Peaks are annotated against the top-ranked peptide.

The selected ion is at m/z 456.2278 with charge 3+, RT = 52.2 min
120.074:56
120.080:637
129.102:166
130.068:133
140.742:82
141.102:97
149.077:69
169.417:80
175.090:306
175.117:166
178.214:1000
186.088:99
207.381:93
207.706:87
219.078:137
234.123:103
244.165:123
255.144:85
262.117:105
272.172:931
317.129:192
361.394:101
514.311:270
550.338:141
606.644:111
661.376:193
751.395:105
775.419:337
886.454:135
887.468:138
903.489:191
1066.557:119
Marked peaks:
mz,ion
120.08,F immonium
175.09,a2
175.12,y1
186.09,AN internal
234.12,NF-CO internal
255.14,y2-NH3
262.12,NF internal
272.17,y2
317.13,b3
514.31,y3
661.38,y4
775.42,y5
886.45,y6-NH3
903.49,y6
Rank 1: MANFQNFK(+114.04)PR
Match confidence: near certain
Also possible: none close
Modified residues: a diglycine remnant of ubiquitin on K8 | Calculated mass: 1365.6612 Da | Precursor mass error: +0.3 ppm | Bonds covered: 7 of 9 | Protein match: Hypoxia-inducible factor 1-alpha inhibitor (HIF1AN, Q9NWT6) | Protein's organism: Homo sapiens | Order taken from the database: M1-N3

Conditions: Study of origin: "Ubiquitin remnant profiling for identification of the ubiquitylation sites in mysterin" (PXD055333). The sample was prepared from Homo sapiens. Conditions of this sample: strain: HEK293T; material: cells; genotype: mysterin RING finger and ATPase mutant (H4014N/K2426A/K2775A) overexpression; extract: K-ε-GG ubiquitin remnant peptide enrichment. Proteolysis was carried out with trypsin. The peptide ions were fragmented by HCD; the mass spectrometer was Orbitrap Fusion Lumos.